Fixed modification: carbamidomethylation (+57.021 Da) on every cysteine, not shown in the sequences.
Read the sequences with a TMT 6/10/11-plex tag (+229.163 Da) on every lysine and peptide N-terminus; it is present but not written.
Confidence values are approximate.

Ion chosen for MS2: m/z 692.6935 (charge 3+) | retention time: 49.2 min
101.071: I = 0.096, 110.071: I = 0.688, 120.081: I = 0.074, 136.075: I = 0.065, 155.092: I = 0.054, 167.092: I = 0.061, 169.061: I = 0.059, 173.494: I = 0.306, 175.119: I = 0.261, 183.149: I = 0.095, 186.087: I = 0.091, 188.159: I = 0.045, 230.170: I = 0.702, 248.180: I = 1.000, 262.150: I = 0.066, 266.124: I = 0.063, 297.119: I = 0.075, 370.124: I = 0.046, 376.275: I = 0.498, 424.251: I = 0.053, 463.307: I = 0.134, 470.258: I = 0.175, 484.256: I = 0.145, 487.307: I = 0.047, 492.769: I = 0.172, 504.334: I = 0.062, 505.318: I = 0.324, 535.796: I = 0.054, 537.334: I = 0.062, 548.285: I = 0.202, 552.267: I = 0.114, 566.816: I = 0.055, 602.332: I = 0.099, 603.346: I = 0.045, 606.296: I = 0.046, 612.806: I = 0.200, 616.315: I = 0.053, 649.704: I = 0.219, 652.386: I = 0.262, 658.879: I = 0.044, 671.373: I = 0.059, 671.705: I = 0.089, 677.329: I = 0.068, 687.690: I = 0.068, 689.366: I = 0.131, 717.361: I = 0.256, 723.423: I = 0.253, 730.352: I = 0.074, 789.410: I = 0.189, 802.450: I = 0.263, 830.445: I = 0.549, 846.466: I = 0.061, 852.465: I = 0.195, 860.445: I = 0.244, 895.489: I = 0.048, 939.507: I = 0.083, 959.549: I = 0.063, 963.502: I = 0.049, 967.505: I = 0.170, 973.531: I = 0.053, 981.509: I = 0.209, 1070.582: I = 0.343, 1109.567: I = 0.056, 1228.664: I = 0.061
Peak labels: 376.275 [y(1)], 505.318 [y(2)], 652.386 [y(3)], 723.423 [y(4)], 852.465 [y(5)], 981.509 [y(6)], 1109.567 [y(7)], 616.315 [b(4)], 717.361 [b(5)], 830.445 [b(6)], 967.505 [b(7)], 484.256 [b(7)++], 548.285 [b(8)++], 612.806 [b(9)++], 677.329 [b(10)++], 487.307 [y(2)-H2O], 963.502 [y(6)-H2O], 689.366 [a(5)], 802.450 [a(6)], 939.507 [a(7)], 266.124 [int. HQ], 101.071 [immonium Q], 110.071 [immonium H], 120.081 [immonium F], 230.170 [intact tag]
Peptide call: Q(-17.03)STSTLHQEEAFEK
Confidence: moderate, 70%
Observed mass: 2075.059 Da

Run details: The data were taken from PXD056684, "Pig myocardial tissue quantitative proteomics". Sample origin: Sus scrofa domesticus. Conditions of this sample: strain: Large White; material: myocardial tissue. Protease for the digest: trypsin. Tandem mass spectra were obtained on Orbitrap Fusion by means of HCD fragmentation.